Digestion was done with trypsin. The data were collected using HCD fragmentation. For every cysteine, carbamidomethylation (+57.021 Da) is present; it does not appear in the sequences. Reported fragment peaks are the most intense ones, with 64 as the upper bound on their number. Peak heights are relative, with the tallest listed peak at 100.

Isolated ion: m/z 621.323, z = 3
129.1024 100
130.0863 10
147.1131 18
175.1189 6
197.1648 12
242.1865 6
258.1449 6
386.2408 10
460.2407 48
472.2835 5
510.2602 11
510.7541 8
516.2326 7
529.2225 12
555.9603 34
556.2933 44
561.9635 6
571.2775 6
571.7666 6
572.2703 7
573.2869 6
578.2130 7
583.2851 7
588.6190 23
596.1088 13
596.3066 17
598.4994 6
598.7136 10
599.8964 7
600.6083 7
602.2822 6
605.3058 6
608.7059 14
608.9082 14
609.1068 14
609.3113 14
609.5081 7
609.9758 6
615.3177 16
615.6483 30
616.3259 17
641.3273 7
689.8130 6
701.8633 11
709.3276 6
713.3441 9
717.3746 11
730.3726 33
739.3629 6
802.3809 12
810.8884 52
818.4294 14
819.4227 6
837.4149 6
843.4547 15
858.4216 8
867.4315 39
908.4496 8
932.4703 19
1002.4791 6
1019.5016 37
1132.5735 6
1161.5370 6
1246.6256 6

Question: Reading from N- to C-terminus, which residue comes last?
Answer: Lysine (K)

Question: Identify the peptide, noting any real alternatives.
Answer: KIGSTENISNTKEPSEK, 99%

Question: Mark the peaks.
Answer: 129.1024: y1-H2O | 130.0863: y1-NH3 | 147.1131: y1 | 242.1865: b2 | 258.1449: y2-H2O | 386.2408: b4 | 460.2407: y4 | 510.2602: y9(2+) | 571.2775: y5-H2O | 573.2869: b11(2+) | 615.3177: prec-H2O(3+) | 615.6483: prec-NH3(3+) | 616.3259: b6 | 701.8633: b13(2+) | 713.3441: b7-NH3 | 717.3746: y6 | 730.3726: b7 | 802.3809: y15-NH3(2+) | 810.8884: y15(2+) | 818.4294: y7 | 843.4547: b8 | 858.4216: b16(2+) | 867.4315: y16(2+) | 932.4703: y8 | 1002.4791: y9-NH3 | 1019.5016: y9 | 1132.5735: y10 | 1246.6256: y11

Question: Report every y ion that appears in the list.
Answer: y1, y4, y6, y7, y8, y9, y10, y11, y15 and y16.

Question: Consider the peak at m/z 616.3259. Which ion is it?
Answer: The peak at m/z 616.3259 belongs to b6, i.e. the first 6 residues (KIGSTE), charge 1+.